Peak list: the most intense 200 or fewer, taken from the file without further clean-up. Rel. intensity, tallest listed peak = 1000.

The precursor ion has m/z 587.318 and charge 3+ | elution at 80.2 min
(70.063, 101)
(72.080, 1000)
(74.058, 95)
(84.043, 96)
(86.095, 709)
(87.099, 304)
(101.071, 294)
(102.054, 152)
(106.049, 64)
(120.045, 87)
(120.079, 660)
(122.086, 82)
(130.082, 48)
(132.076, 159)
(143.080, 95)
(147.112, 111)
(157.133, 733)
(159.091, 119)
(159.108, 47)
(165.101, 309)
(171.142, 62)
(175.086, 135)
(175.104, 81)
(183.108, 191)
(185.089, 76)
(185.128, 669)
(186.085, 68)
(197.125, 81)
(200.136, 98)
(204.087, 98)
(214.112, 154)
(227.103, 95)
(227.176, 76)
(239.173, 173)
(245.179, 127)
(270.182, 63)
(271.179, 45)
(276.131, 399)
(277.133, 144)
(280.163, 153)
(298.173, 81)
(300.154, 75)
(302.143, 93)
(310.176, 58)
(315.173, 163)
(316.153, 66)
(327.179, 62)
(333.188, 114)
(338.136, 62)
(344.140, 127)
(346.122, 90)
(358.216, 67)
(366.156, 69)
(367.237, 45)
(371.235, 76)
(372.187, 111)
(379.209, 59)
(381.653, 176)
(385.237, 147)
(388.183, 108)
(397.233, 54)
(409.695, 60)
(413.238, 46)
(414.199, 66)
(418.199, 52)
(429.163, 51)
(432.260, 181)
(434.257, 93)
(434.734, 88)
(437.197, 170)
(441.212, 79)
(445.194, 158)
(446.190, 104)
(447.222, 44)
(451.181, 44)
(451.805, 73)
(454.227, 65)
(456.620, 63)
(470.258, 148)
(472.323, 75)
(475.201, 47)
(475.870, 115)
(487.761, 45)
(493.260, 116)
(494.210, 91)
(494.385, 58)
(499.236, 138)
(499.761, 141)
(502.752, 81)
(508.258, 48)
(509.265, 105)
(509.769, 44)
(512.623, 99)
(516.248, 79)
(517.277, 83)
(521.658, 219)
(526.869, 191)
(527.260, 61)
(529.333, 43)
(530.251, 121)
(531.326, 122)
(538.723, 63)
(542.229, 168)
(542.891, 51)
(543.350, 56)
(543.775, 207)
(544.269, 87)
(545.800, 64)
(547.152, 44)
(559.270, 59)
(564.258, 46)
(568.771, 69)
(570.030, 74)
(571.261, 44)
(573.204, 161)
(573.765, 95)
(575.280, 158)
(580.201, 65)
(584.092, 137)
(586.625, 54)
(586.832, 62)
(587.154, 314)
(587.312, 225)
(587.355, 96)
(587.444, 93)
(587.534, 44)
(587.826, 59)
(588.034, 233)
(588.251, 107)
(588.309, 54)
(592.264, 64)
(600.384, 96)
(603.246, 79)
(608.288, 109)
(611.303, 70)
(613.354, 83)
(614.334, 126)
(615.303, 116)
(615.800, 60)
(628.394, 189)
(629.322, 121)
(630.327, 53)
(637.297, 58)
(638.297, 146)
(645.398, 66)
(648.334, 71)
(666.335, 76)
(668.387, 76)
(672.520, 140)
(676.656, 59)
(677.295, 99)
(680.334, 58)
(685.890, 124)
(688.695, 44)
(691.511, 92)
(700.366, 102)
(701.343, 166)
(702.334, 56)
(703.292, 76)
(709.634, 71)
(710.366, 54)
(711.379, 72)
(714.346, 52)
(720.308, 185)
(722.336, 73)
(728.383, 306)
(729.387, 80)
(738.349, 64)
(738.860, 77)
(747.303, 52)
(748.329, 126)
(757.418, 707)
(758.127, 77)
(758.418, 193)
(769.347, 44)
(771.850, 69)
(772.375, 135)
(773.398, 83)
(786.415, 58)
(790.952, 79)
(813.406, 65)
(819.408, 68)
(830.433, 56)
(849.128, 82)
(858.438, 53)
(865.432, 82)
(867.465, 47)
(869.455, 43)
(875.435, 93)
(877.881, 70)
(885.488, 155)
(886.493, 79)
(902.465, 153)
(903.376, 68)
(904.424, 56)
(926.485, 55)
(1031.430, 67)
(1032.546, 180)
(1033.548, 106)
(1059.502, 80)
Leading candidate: ALVTDEVFQPEVVWK
Probability correct: 0.80
Alternatives: ALVSDEIFQPEVVWK, 0.10
More than one sequence is compatible with the scan.
Annotated peaks for the first candidate:
147.112: y1
333.188: y2
432.260: y3
531.326: y4
757.418: y6
379.209: y6(2+)
885.488: y7
1032.546: y8
738.860: y12(2+)
185.128: b2
385.237: b4
629.322: b6
728.383: b7
875.435: b8
867.465: y7-H2O
434.734: y7-NH3(2+)
508.258: y8-NH3(2+)
367.237: b4-H2O
611.303: b6-H2O
710.366: b7-H2O
157.133: a2
587.312: parent(3+)
346.122: int TDE
445.194: int VTDE
454.227: int QPEV
70.063: immonium P
72.080: immonium V
84.043: immonium E-H2O
86.095: immonium L/I
101.071: immonium Q
102.054: immonium E
120.079: immonium F
159.091: immonium W
630.327: b6+i
729.387: b7+i
758.418: y6+i
886.493: y7+i
1033.548: y8+i

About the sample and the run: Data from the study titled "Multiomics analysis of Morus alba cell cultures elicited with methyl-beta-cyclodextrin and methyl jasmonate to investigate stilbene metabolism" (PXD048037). Sample organism: Morus alba. Sample details: material: suspension culture cells; extract: total protein, phenol extraction, tryptic digest. Enzyme: trypsin. How were the spectra acquired? On 6550 iFunnel Q-TOF LC/MS, using CID.